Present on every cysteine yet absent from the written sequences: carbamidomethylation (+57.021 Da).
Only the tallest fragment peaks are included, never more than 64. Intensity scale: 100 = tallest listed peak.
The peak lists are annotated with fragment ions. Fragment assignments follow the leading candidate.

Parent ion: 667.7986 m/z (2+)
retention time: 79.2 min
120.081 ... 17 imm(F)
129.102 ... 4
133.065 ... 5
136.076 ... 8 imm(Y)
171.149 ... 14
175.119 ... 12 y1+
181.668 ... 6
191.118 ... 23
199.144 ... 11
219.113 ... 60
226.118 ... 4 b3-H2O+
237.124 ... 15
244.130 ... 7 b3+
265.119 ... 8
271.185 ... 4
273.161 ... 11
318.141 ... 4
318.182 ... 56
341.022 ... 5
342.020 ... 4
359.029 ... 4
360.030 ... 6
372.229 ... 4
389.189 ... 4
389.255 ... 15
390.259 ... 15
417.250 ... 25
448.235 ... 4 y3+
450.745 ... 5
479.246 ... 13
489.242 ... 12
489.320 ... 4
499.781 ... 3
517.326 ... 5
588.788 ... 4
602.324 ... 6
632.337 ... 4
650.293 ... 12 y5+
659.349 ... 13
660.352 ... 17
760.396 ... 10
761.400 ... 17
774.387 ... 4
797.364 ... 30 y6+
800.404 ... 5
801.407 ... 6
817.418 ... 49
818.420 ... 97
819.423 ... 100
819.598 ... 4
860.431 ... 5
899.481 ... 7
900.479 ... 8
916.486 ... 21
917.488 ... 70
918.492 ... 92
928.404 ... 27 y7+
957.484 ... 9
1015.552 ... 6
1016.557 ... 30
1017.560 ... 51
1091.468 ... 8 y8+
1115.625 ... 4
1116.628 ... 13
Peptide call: AATYMFSDCLR
ID confidence: fairly confident
Not ruled out: n/a
PTMs: only the fixed ones
Elemental formula: C57H87N15O18S2
Theoretical neutral mass: 1333.5795 Da
Precursor mass error: +2.4 ppm
Share of listed intensity explained: 12%
Protein: Probable oxidoreductase EphD (ephD, P9WGS3)
Organism: Mycobacterium tuberculosis

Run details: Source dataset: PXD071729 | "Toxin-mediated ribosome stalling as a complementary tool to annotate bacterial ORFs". The sample material stems from Mycobacterium tuberculosis H37Rv. The enzyme used for digestion was trypsin. Which instrument? Orbitrap Eclipse.